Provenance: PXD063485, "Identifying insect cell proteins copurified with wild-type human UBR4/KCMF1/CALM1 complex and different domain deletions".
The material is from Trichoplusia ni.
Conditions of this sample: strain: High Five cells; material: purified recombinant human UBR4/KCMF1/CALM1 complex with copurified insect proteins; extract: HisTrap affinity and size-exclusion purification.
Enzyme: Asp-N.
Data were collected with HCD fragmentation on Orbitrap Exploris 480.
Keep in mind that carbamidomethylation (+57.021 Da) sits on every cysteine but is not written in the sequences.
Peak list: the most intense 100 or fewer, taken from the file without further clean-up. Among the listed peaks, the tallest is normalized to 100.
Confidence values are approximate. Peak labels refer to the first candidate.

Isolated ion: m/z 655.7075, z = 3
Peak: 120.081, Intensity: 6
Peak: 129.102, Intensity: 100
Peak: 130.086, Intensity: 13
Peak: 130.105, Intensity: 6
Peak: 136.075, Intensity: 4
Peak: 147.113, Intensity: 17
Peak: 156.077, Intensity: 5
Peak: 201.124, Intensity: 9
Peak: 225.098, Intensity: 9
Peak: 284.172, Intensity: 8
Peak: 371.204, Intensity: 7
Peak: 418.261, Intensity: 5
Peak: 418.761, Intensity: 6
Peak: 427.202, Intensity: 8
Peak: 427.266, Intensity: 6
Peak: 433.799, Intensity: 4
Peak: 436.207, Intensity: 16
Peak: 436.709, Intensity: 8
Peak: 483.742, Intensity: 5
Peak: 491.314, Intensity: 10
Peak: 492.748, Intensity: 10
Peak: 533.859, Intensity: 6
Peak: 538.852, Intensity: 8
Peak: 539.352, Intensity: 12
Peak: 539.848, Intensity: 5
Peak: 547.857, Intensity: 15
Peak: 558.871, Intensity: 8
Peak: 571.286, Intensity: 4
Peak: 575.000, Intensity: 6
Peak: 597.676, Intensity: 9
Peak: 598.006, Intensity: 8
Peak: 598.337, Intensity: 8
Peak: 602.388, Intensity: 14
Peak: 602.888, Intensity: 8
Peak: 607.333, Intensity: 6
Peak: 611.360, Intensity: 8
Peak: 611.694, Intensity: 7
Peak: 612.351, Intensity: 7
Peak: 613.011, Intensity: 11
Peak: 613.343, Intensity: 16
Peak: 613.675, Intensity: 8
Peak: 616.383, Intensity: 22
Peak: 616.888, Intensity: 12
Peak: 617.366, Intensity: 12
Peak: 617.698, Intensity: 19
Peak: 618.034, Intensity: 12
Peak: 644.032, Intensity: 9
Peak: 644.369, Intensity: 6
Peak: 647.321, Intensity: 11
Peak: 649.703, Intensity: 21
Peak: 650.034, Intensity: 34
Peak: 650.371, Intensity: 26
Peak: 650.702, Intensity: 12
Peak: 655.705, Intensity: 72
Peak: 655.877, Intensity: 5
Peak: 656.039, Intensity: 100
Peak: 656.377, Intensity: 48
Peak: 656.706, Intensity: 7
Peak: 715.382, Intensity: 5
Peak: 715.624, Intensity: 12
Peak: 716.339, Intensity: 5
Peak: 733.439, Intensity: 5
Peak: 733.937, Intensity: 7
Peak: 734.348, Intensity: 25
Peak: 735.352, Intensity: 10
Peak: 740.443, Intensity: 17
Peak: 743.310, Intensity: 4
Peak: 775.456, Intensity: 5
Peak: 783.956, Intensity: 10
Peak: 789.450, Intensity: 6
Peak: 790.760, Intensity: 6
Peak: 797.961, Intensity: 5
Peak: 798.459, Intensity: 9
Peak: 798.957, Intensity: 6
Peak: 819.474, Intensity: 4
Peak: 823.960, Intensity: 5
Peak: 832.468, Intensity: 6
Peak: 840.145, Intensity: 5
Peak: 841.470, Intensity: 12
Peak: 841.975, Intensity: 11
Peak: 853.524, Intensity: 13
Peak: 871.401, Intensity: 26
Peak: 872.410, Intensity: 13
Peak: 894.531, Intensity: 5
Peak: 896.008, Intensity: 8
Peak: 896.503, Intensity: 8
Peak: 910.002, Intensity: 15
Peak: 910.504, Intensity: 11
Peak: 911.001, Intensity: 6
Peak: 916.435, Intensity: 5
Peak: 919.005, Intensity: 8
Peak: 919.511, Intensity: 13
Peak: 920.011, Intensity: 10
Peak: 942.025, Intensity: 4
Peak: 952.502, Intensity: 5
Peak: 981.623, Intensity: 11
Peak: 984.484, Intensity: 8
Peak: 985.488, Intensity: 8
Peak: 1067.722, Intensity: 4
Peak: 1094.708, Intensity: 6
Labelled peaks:
147.113 → y1+ +K
284.172 → y2+ +H
371.204 → y3+ +S
647.321 → y5+ +FE
734.348 → y6+ +S
871.401 → y7+ +H
436.207 → y7++
984.484 → y8+ +L
492.748 → y8++
613.343 → y10++ +LK
733.937 → y12++ +LK
617.366 → y15+++ +LRN
612.351 → b5+
740.443 → b6+ +K
853.524 → b7+ +L
427.266 → b7++
981.623 → b8+ +K
491.314 → b8++
1094.708 → b9+ +L
547.857 → b9++
616.383 → b10++ +H
733.439 → b12++ +SF
797.961 → b13++ +E
841.470 → b14++ +S
910.002 → b15++ +H
129.102 → y1-H2O+
130.086 → y1-NH3+
716.339 → y6-H2O+
427.202 → y7-H2O++
483.742 → y8-H2O++
418.261 → b7-H2O++
418.761 → b7-NH3++
538.852 → b9-H2O++
539.352 → b9-NH3++
789.450 → b13-NH3++
832.468 → b14-H2O++
201.124 → a2+
649.703 → p-H2O+++
650.034 → p-NH3+++
655.705 → p+++
225.098 → int HS
120.081 → Imm-F
130.105 → y1-H2O+ isotope
436.709 → y7++ isotope
539.848 → b9-NH3++ isotope
616.888 → b10++ isotope
617.698 → y15+++ isotope
618.034 → y15+++ 2nd isotope
650.371 → p-NH3+++ isotope
650.702 → p-NH3+++ 2nd isotope
656.039 → p+++ isotope
656.377 → p+++ 2nd isotope
656.706 → p+++ 3rd isotope
735.352 → y6+ isotope
798.459 → b13++ isotope
798.957 → b13++ 2nd isotope
841.975 → b14++ isotope
872.410 → y7+ isotope
910.504 → b15++ isotope
911.001 → b15++ 2nd isotope
985.488 → y8+ isotope
Best candidate: DLRNLKLKLHSFESHK
How sure: 99%
Calculated mass: 1964.0956 Da; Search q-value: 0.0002; Source protein: Probable histone-binding protein Caf1 (LOC113509042, A0A7E5X604); Protein's organism: Trichoplusia ni; Observed mass: 1964.101 Da; Order not fixed by the main ion series: L2-N4